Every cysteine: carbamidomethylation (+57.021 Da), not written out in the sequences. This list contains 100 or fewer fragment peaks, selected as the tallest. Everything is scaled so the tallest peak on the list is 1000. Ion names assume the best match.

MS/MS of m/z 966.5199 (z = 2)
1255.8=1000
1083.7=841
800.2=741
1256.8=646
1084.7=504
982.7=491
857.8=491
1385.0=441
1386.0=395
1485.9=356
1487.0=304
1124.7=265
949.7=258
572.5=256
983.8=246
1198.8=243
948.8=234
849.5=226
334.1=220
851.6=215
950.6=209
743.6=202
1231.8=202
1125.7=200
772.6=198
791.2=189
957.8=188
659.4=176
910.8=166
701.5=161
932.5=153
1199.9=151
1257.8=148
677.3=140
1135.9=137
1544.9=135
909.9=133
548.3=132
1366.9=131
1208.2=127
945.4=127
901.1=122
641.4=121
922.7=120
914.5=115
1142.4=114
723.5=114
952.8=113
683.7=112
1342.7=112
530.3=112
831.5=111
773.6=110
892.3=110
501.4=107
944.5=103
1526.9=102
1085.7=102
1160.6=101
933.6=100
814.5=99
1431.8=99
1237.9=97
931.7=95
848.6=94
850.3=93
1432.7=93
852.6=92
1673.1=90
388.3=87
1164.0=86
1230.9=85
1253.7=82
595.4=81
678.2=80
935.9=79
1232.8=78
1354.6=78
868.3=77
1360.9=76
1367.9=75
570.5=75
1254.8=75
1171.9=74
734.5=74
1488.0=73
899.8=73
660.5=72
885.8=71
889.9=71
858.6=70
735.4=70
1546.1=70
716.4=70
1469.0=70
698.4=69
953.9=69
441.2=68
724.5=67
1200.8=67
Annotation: 388.3: y3+, 501.4: y4+, 572.5: y5+, 701.5: y6+, 772.6: y7+, 885.8: y8+, 982.7: y9+, 1083.7: y10+, 1198.8: y11+, 1255.8: y12+, 1385.0: y13+, 1485.9: y14+, 743.6: y14++, 800.2: y15++, 857.8: y16++, 334.1: b3+, 548.3: b5+, 677.3: b6+, 734.5: b7+, 849.5: b8+, 1160.6: b11+, 1360.9: b13+, 1431.8: b14+, 1544.9: b15+, 901.1: b17++, 1366.9: y13-H2O+, 1469.0: y14-NH3+, 530.3: b5-H2O+, 659.4: b6-H2O+, 716.4: b7-H2O+, 831.5: b8-H2O+, 932.5: b9-H2O+, 1342.7: b13-H2O+, 1526.9: b15-H2O+, 957.8: precursor-H2O++, 660.5: b6-H2O+ M+1, 678.2: b6+ M+1, 773.6: y7+ M+1, 850.3: b8+ M+1, 933.6: b9-H2O+ M+1, 983.8: y9+ M+1, 1084.7: y10+ M+1, 1199.9: y11+ M+1, 1256.8: y12+ M+1, 1386.0: y13+ M+1, 1432.7: b14+ M+1, 1487.0: y14+ M+1, 1546.1: b15+ M+1
First choice: AFDLTEGDTPIAEALKKL
Confidence: very high
Mass error: +0.0 ppm; Matched intensity: 65%; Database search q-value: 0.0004; Protein match: Uncharacterized sugar epimerase YhfK (yhfK, O07609); Protein positions: 197-214; Taxon: Bacillus subtilis; Measured neutral mass: 1931.025 Da; Order taken from the database: A1-F2

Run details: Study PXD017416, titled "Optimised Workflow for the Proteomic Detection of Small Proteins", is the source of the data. The sample was taken from Bacillus subtilis subsp. subtilis str. 168. Conditions of this sample: strain: 168 trp+; material: cells (intracellular proteins); extract: Arg-C digest; method: LTQ Orbitrap Elite, CID. For these spectra the fragmentation method was CID. Expect fragment mass errors of up to 0.5 m/z.